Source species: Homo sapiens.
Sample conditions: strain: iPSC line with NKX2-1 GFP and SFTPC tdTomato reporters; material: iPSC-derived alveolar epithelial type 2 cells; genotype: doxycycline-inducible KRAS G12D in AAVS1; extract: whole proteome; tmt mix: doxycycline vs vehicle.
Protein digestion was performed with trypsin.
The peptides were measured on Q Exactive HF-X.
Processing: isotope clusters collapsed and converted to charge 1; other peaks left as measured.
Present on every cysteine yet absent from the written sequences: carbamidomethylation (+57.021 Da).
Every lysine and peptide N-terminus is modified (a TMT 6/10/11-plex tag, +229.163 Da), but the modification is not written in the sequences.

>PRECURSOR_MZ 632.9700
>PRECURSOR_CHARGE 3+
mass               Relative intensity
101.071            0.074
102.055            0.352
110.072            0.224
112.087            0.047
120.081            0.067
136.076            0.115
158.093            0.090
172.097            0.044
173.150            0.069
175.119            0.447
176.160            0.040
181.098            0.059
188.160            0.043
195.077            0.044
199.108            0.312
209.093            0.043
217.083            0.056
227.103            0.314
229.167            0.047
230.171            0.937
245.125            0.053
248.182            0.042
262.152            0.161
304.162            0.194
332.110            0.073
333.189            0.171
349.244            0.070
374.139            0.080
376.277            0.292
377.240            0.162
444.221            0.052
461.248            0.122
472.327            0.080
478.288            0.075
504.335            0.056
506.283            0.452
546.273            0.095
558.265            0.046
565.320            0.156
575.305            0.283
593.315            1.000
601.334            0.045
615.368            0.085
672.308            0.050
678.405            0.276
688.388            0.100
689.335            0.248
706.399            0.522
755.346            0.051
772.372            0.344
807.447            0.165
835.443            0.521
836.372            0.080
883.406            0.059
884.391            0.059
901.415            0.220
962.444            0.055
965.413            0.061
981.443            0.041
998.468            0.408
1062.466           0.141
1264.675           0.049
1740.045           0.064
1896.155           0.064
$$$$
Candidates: {"FESLEPEM(+15.99)NNQASR": "99%"}
PTMs: oxidation on M8
Molecular formula: C76[13C]4H126N21[15N]O29S
Precursor mass error: -0.2 ppm
Intensity explained: 81%
Cleavages seen: 12 of 13
Taxon: Homo sapiens
Precursor neutral mass: 1895.888 Da
Residues the ladder does not order: none
Assigned peaks: {"Q immonium": 101.071, "E immonium": 102.055, "R-NH3 immonium": 112.087, "F immonium": 120.081, "y1-NH3": 158.093, "y1": 175.119, "internal EP-CO": 199.108, "internal EP-H2O": 209.093, "internal ES": 217.083, "internal EP": 227.103, "cleaved tag": 230.171, "y2-NH3": 245.125, "y2": 262.152, "y3": 333.189, "a1": 349.244, "internal PEM(+15.99)": 374.139, "b1": 377.240, "y4-NH3": 444.221, "y4": 461.248, "a2": 478.288, "b2": 506.283, "y5-NH3": 558.265, "a3": 565.320, "b3-H2O": 575.305, "b3": 593.315, "y6-NH3": 672.308, "a4": 678.405, "b4-H2O": 688.388, "y6": 689.335, "b4": 706.399, "y7-CH4SO": 772.372, "a5": 807.447, "b5": 835.443, "y7": 836.372, "y8-CH4SO": 901.415, "y8": 965.413, "y9-CH4SO": 998.468, "y9": 1062.466}